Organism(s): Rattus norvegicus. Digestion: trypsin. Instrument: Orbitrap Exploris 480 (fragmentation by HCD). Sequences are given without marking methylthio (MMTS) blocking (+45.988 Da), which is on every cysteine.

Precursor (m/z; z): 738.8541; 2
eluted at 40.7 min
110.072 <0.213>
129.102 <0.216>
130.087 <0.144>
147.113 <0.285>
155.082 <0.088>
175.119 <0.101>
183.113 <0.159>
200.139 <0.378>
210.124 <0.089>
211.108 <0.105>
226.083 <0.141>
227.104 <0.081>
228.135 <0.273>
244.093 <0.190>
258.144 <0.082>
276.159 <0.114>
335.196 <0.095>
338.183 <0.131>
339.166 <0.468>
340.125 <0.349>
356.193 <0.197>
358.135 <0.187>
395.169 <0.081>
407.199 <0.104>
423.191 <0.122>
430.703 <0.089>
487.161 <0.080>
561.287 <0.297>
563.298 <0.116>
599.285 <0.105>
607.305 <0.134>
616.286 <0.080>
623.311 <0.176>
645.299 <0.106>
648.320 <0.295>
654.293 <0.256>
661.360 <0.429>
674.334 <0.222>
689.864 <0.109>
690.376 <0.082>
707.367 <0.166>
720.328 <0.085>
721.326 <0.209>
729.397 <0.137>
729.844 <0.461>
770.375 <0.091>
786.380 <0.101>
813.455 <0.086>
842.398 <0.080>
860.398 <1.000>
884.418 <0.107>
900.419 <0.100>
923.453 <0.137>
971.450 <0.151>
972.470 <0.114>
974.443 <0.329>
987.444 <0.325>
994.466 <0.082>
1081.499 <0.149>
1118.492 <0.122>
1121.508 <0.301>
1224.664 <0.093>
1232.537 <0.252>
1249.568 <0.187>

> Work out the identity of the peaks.
y1+ +K 147.113, y3+ +TS 335.196, y5+ +PE 561.287, y6+ +S 648.320, y8+ +PD 860.398, y8++ 430.703, y9+ +N 974.443, y10+ +F 1121.508, y11+ +Q 1249.568, b2+ +QV 228.135, b3+ +Q 356.193, y1-H2O+ 129.102, y1-NH3+ 130.087, y11-NH3+ 1232.537, y11-H2O++ 616.286, b2-H2O+ 210.124, b2-NH3+ 211.108, b3-H2O+ 338.183, b3-NH3+ 339.166, a2+ 200.139, prec-H2O++ 729.844, int. PE 227.104

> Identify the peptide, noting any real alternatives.
QVQFNPDSPETSK
How sure: near certain, 99%

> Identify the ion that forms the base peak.
The signal at m/z 860.398 corresponds to y8+, namely the last 8 residues (PDSPETSK), charge 1+.

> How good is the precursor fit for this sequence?
The calculated value is m/z 738.8519, and the resulting error is +3.0 ppm.

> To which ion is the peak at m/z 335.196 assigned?
What appears at m/z 335.196 is y3+, namely the last 3 residues (TSK), charge 1+.